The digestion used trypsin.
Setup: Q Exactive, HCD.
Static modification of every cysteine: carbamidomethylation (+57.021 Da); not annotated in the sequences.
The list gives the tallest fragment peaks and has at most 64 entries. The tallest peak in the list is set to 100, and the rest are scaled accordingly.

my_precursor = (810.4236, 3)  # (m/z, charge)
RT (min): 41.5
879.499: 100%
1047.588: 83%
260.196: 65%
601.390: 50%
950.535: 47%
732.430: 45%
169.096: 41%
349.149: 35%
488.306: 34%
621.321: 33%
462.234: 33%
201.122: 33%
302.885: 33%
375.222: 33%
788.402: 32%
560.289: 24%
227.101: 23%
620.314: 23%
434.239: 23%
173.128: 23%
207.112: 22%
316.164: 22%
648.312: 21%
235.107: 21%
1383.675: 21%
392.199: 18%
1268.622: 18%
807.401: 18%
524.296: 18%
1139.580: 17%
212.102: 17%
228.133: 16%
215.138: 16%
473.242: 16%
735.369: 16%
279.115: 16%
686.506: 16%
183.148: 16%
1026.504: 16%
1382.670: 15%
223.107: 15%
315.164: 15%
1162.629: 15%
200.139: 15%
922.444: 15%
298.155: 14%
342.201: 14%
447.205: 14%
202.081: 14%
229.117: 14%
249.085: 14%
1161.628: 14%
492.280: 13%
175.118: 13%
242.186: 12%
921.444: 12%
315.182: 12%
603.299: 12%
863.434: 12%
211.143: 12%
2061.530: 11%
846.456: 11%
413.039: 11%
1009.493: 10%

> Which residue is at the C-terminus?
The residue is lysine (K).

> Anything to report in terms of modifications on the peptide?
Modifications to report: none.

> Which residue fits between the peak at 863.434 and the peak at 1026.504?
Taking the difference yields 163.070, in agreement with tyrosine (Y), residue mass 163.063.

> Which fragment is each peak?
ion	m/z
y2 +LK	260.196
y3 +D	375.222
y4 +L	488.306
y5 +L	601.390
y6 +M	732.430
y7 +F	879.499
y8 +A	950.535
y9 +P	1047.588
y9 2+	524.296
y10 +N	1161.628
b2 +FS	235.107
b3 +N	349.149
b4 +L	462.234
b5 +W	648.312
b7 +KS	863.434
b8 +Y	1026.504
b9 +L	1139.580
b10 +E	1268.622
b11 +N	1382.670
y2-H2O	242.186
a2	207.112
a4	434.239
a5	620.314
int PA	169.096
int NL-CO	200.139
int LD-CO	201.122
int SN	202.081
int NP	212.102
int NL	228.133
int LD	229.117
int FM	279.115
int SNL	315.164
int WK	315.182
int PAF	316.164
int LLD	342.201
int FML	392.199
int PAFM	447.205
int MLLD	473.242
int KSYL	492.280
int PAFML	560.289
y10 isotope	1162.629
b11 isotope	1383.675

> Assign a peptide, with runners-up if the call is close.
FSNLWKSYLENPAFMLLDLK
Match probability: 0.99
Could also be: none close

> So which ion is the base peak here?
m/z 879.499 = y7; the last 7 residues (FMLLDLK), charge 1+.